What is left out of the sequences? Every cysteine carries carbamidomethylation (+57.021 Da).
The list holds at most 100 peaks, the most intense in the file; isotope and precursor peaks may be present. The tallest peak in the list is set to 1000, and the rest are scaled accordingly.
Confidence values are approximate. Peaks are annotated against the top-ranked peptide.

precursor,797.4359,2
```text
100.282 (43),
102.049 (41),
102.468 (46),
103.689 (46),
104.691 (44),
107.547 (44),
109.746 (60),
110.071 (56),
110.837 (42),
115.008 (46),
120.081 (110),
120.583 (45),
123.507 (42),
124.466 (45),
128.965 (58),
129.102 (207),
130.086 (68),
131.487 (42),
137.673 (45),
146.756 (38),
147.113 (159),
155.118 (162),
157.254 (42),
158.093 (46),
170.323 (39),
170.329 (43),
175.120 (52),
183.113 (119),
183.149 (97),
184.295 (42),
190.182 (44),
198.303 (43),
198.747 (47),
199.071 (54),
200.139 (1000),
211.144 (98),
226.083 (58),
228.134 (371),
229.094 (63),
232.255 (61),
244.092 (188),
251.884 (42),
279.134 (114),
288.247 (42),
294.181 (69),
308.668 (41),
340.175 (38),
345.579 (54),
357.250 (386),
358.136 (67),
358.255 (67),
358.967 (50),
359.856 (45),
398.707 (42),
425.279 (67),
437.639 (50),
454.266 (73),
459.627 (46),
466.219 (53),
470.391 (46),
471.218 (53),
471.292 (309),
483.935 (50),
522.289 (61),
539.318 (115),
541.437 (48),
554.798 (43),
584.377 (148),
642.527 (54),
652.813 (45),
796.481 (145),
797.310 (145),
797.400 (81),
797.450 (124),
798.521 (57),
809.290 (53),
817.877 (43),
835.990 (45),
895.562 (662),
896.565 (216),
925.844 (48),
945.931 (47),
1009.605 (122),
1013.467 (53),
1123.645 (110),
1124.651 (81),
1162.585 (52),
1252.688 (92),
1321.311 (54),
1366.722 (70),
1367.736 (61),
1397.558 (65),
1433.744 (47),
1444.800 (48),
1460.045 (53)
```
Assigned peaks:
- 129.102: y1-H2O
- 130.086: y1-NH3
- 147.113: y1
- 183.149: internal-PI-CO
- 200.139: a2
- 211.144: internal-PI
- 226.083: internal-NE-H2O
- 228.134: b2
- 229.094: internal-NN
- 244.092: internal-NE
- 357.250: y3
- 358.136: internal-NEN
- 358.255: y3 13C
- 454.266: y4-NH3
- 471.218: b4
- 471.292: y4
- 539.318: internal-PTLLN
- 584.377: y5
- 895.562: y8
- 896.565: y8 13C
- 1009.605: y9
- 1123.645: y10
- 1124.651: y10 13C
- 1252.688: y11
- 1366.722: y12
- 1367.736: y12 13C
Candidates, best first:
1) NINENNPTLLNPIK, probability 99%
Modifications: none
Elemental formula: C69H116N20O23
Monoisotopic mass: 1592.8522 Da
Mass error: +3.2 ppm
Source protein: NADH-ubiquinone oxidoreductase chain 5 (MT-ND5, P03915)
Species: Homo sapiens
Residues whose order the peaks leave open: N1-I2, P7-L9, P12-I13

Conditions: The biological source of the sample is Homo sapiens. Sample conditions: clinical group: histologically normal; time: adult; material: heart; extract: basic reversed-phase peptide fractionation; method: basic reversed-phase fractionation, LTQ Orbitrap Velos; fraction: 11. The method of fragmentation was HCD.